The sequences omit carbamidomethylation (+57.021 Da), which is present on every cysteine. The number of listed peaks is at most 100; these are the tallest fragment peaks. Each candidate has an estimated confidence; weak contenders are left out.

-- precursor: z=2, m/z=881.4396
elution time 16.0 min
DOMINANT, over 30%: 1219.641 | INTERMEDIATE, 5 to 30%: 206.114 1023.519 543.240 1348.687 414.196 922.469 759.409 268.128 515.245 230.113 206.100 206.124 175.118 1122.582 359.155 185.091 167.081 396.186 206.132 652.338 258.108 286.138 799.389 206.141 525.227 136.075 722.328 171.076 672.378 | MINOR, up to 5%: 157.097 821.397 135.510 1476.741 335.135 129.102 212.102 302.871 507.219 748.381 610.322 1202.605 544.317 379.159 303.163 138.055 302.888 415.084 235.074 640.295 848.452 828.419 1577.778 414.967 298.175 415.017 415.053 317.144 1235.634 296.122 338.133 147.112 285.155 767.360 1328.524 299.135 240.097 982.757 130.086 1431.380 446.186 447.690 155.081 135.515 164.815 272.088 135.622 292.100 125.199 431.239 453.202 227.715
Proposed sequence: PSTQEPVTYSQLQQR
How sure: very strong
Modifications: none
Elemental formula: C75H120N22O27
Precursor mass error: -2.7 ppm
Matched intensity: 66%
Bond coverage: 12 of 14
Observed mass: 1760.865 Da
Peptide ends: one end was not made by the enzyme
Fragment ions:
- y10, 1219.64
- y8, 1023.52
- b5, 543.24
- y11, 1348.69
- b4, 414.20
- y7, 922.47
- y6, 759.41
- b3-18, 268.13
- a5, 515.25
- int(TQ), 230.11
- y1, 175.12
- y9, 1122.58
- int(TQE), 359.16
- b2, 185.09
- b2-18, 167.08
- b4-18, 396.19
- int(QE), 258.11
- b3, 286.14
- b5-18, 525.23
- Imm-Y, 136.08
- b7-17, 722.33
- y5, 672.38
- a2, 157.10
- y12, 1476.74
- int(TQ-18), 212.10
- y10^2, 610.32
- y10-17, 1202.61
- y4, 544.32
- int(YSQ), 379.16
- b6, 640.30
- y13, 1577.78
- int(PVT), 298.18
- int(STQ), 317.14
- int(STQ-18), 299.14
- int(QE-18), 240.10
- int(STQE), 446.19
- y3, 431.24

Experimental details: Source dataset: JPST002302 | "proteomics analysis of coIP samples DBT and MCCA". Taxonomy: Mus musculus. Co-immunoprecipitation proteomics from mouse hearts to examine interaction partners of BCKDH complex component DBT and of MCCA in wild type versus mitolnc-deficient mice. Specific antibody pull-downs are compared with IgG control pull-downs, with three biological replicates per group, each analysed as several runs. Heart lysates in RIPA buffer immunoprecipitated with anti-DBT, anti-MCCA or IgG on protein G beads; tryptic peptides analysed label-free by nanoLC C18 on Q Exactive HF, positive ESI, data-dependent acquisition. Recorded for this sample: genotype: wild type; treatment: anti-MCCA antibody pull-down. The peptides result from digestion with trypsin. Fragment ions were generated by HCD.